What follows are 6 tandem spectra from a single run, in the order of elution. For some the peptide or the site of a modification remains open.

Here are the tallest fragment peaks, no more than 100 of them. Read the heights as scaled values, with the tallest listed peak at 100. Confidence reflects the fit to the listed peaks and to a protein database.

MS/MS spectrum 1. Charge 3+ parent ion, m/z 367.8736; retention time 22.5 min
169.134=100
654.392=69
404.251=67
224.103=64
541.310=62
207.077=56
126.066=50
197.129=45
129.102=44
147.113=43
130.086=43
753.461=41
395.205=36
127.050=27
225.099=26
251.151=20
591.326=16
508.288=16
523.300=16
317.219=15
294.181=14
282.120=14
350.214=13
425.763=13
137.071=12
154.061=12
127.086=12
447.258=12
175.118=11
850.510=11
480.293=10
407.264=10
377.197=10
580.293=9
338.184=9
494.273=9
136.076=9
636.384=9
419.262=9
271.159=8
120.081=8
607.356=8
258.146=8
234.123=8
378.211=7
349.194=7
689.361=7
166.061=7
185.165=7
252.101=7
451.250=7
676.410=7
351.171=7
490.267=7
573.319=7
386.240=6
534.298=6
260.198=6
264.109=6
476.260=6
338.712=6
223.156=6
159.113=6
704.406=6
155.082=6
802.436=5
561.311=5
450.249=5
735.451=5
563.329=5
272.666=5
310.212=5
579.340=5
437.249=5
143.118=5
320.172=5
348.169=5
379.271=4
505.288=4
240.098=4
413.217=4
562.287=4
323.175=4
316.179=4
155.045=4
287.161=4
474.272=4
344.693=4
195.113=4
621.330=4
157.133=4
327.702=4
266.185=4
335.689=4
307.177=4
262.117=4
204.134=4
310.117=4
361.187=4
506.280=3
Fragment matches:
| m/z | ion |
|---|---|
| 127.050 | a2 |
| 129.102 | y1-H2O |
| 130.086 | y1-NH3 |
| 147.113 | y1 |
| 155.045 | b2 |
| 159.113 | y3²⁺ |
| 224.103 | a3 |
| 252.101 | b3 |
| 258.146 | SGI internal |
| 260.198 | y2 |
| 264.109 | HSG-H2O internal |
| 271.159 | y5²⁺ |
| 282.120 | HSG internal |
| 294.181 | PPV internal |
| 310.212 | PVI internal |
| 317.219 | y3 |
| 320.172 | IHS-H2O internal |
| 327.702 | y6²⁺ |
| 338.184 | IHS internal |
| 386.240 | y4-H2O |
| 395.205 | IHSG internal |
| 404.251 | y4 |
| 407.264 | PPVI internal |
| 425.763 | y8²⁺ |
| 437.249 | VIHS internal |
| 523.300 | y5-H2O |
| 541.310 | y5 |
| 561.311 | b6 |
| 591.326 | PVIHSG internal |
| 636.384 | y6-H2O |
| 654.392 | y6 |
| 735.451 | y7-H2O |
| 753.461 | y7 |
| 850.510 | y8 |
Rank 1: N[-17.0265]GPPVIHSGIK - 0.70

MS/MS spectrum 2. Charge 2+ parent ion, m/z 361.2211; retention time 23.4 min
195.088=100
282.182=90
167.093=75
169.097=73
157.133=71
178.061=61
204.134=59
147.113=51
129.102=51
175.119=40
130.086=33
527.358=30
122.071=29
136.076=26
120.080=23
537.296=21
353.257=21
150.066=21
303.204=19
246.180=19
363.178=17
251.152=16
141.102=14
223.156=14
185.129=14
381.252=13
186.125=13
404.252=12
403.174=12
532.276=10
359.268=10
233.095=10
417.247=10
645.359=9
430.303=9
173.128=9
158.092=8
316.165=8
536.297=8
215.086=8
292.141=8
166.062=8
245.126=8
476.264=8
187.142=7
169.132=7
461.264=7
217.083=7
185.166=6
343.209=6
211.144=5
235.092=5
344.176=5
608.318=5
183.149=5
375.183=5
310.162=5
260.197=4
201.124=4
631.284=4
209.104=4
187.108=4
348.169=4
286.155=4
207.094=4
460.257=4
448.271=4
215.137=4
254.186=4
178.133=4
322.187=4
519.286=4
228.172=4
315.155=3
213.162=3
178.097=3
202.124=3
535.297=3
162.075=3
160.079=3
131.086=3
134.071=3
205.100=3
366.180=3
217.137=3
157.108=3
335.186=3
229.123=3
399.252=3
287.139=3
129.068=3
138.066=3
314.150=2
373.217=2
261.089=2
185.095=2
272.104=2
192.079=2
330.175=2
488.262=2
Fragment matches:
| m/z | ion |
|---|---|
| 129.102 | y1-H2O |
| 130.086 | y1-NH3 |
| 147.113 | y1 |
| 167.093 | a2 |
| 195.088 | b2 |
| 228.172 | y2-H2O |
| 246.180 | y2 |
| 282.182 | PAL internal |
| 292.141 | b3 |
| 335.186 | a4 |
| 359.268 | y3 |
| 363.178 | b4 |
| 381.252 | PALV internal |
| 430.303 | y4 |
| 448.271 | a5 |
| 476.264 | b5 |
| 527.358 | y5 |
Rank 1: GHPALVK - 0.95
Modifications: none; Formula: C33H56N10O8

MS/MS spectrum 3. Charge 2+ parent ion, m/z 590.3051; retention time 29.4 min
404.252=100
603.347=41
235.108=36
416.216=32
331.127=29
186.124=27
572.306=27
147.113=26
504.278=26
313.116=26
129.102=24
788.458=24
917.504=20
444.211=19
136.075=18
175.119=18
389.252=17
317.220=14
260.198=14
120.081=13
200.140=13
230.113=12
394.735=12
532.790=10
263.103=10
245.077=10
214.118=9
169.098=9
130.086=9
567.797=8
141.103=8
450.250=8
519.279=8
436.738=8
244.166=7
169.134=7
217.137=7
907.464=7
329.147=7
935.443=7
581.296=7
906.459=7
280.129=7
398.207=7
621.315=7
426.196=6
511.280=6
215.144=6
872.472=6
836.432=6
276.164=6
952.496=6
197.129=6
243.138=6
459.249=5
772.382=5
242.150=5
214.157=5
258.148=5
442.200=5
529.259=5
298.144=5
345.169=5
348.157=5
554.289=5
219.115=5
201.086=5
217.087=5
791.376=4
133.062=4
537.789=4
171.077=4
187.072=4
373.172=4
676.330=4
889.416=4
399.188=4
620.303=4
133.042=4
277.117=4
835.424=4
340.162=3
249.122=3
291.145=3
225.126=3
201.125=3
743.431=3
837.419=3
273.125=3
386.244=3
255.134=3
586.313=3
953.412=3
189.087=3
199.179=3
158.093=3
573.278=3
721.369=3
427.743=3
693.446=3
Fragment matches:
| m/z | ion |
|---|---|
| 120.081 | F immonium |
| 158.093 | y1-NH3 |
| 175.119 | y1 |
| 235.108 | a2 |
| 263.103 | b2 |
| 276.164 | y2 |
| 280.129 | b4-H2O²⁺ |
| 389.252 | y3 |
| 394.735 | y6²⁺ |
| 444.211 | b7-NH3²⁺ |
| 450.250 | y7-H2O²⁺ |
| 504.278 | y4 |
| 529.259 | EK[+57.0215]VD internal |
| 532.790 | y8²⁺ |
| 581.296 | prec-H2O²⁺ |
| 586.313 | y5-NH3 |
| 603.347 | y5 |
| 676.330 | b5 |
| 788.458 | y6 |
| 917.504 | y7 |
Rank 1: DFEK[+57.0215]VDLTR - 0.75

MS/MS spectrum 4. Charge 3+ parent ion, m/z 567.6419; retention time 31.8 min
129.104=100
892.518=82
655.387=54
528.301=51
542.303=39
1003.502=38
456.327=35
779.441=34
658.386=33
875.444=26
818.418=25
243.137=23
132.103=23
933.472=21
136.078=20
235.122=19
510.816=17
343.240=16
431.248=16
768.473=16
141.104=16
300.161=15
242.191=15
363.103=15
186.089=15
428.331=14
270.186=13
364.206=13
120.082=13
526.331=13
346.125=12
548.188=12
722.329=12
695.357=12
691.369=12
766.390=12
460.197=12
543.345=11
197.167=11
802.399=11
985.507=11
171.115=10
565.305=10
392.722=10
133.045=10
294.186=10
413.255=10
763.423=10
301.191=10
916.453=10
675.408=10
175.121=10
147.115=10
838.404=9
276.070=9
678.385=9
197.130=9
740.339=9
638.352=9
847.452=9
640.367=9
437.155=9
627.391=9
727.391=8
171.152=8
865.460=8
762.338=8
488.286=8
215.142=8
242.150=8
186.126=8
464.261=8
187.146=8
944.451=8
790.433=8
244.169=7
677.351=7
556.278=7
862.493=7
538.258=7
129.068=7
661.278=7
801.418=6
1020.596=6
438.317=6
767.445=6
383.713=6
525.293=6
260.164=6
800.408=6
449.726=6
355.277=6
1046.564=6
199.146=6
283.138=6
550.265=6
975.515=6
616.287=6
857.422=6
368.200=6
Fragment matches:
| m/z | ion |
|---|---|
| 120.082 | F immonium |
| 129.104 | y1-H2O |
| 136.078 | Y immonium |
| 147.115 | y1 |
| 294.186 | y2 |
| 413.255 | b3 |
| 431.248 | y3 |
| 528.301 | y4 |
| 542.303 | b4 |
| 627.391 | a5 |
| 655.387 | b5 |
| 691.369 | y5 |
| 768.473 | b6 |
| 802.399 | y6-NH3 |
| 916.453 | y7-NH3 |
| 933.472 | y7 |
| 1046.564 | y8 |
Rank 1: K[+57.0215]QVEILNQYPHFK - 0.85
Modifications: carbamidomethylation on K1; Formula: C79H121N21O21

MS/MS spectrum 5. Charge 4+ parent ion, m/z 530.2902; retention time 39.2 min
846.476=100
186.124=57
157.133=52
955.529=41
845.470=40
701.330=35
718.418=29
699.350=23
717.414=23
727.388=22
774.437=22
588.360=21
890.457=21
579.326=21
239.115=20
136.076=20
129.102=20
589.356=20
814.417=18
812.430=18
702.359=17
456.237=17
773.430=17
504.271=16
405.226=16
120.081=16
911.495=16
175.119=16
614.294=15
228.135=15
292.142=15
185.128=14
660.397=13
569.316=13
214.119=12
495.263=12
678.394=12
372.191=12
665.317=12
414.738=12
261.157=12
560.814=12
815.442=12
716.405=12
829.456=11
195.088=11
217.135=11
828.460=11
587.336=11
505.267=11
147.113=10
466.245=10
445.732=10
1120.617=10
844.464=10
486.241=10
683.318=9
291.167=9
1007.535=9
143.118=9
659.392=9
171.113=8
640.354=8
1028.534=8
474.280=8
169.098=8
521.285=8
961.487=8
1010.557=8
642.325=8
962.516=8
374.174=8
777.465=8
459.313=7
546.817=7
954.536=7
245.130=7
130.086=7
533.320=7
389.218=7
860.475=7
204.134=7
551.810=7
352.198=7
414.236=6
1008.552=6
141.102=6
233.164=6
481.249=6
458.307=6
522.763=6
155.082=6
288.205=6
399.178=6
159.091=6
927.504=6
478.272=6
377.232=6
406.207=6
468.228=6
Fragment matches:
| m/z | ion |
|---|---|
| 120.081 | F immonium |
| 129.102 | y1-H2O |
| 130.086 | y1-NH3 |
| 147.113 | y1 |
| 157.133 | a2 |
| 185.128 | b2 |
| 186.124 | y2-H2O |
| 204.134 | y2 |
| 261.157 | y3 |
| 372.191 | y4-NH3 |
| 389.218 | y4 |
| 486.241 | y5 |
| 587.336 | b11-H2O²⁺ |
| 589.356 | b6 |
| 614.294 | y6 |
| 683.318 | y7-H2O |
| 701.330 | y7 |
| 814.417 | y8 |
| 890.457 | y16²⁺ |
| 927.504 | y9 |
| 1028.534 | y10 |
Rank 1: ALPGHLKPFETLLSQN[-17.0265]QGGK - 0.55 or ALPGHLKPFETLLSQ[-17.0265]NQGGK - 0.15 or ALPGHLKPFETLLSQNQ[-17.0265]GGK - 0.05

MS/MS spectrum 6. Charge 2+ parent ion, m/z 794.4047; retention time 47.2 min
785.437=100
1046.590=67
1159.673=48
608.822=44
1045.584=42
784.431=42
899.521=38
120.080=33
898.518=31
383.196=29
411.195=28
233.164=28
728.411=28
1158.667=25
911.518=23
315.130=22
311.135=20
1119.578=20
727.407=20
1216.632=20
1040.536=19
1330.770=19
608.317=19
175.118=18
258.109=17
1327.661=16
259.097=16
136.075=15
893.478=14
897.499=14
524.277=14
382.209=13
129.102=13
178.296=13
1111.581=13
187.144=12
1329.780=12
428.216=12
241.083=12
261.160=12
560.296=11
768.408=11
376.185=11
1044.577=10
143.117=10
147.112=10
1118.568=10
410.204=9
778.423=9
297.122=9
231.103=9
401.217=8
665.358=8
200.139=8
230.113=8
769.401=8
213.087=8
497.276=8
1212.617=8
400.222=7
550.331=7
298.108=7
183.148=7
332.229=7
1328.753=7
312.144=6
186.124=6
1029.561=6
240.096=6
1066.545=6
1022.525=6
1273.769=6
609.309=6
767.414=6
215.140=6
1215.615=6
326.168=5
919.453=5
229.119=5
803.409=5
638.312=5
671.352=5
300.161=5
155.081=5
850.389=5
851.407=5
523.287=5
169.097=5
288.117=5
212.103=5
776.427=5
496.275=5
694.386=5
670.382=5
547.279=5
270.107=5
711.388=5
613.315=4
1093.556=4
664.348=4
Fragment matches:
| m/z | ion |
|---|---|
| 120.080 | F immonium |
| 129.102 | y1-H2O |
| 147.112 | y1 |
| 233.164 | a2 |
| 261.160 | b2 |
| 332.229 | y2 |
| 376.185 | b3 |
| 547.279 | y9-H2O²⁺ |
| 550.331 | y4 |
| 665.358 | y5 |
| 893.478 | y7 |
| 1022.525 | y8-H2O |
| 1040.536 | y8 |
| 1093.556 | y9-H2O |
| 1111.581 | y9 |
| 1212.617 | y10 |
| 1327.661 | y11 |
Rank 1: FLDTAFDLDAFK[+57.0215]K - 0.40

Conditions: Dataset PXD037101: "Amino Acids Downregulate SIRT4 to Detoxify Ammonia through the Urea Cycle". The biological material was derived from Mus musculus. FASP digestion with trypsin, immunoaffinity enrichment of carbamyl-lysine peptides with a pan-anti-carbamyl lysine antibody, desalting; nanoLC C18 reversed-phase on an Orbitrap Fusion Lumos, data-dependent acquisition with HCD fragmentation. The sample: material: liver; extract: carbamyl-lysine peptide immunoenrichment. Proteolysis was carried out with trypsin. Run on Orbitrap Fusion Lumos, fragmented with HCD.